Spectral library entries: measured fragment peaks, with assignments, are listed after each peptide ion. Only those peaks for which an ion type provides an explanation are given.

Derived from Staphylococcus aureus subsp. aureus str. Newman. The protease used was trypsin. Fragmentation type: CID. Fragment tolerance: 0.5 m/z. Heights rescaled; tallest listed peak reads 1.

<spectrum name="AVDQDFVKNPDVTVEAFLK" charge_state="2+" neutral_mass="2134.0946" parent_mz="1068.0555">
<mass>478.34 607.39 676.48 775.36 807.56 808.59 906.64 907.64 983.39 999.60 1000.66 1017.52 1018.63 1118.68 1119.75 1229.67 1232.77 1233.86 1311.71 1328.69 1329.82 1360.81 1361.85 1459.84 1460.96 1528.77 1657.88 1658.82</mass>
<intensity>0.260 0.280 0.236 0.417 0.388 0.109 0.300 0.123 0.458 0.324 0.126 0.558 0.139 1.000 0.417 0.171 0.897 0.422 0.122 0.266 0.126 0.674 0.462 0.249 0.142 0.116 0.139 0.157</intensity>
<assignment>"y_4+" "y_5+" "b_6+" "b_7+" "y_7+" "y_7+ isotope" "y_8+" "y_8+ isotope" "y_17++" "b_9-H2O+" "b_9-H2O+ isotope" "b_9+" "b_9+ isotope" "y_10+" "y_10+ isotope" "b_11+" "y_11+" "y_11+ isotope" "b_12-NH3+" "b_12+" "b_12+ isotope" "y_12+" "y_12+ isotope" "y_13+" "y_13+ isotope" "b_14+" "b_15+" "b_15+ isotope"</assignment>
</spectrum>
Assignment confidence: 99%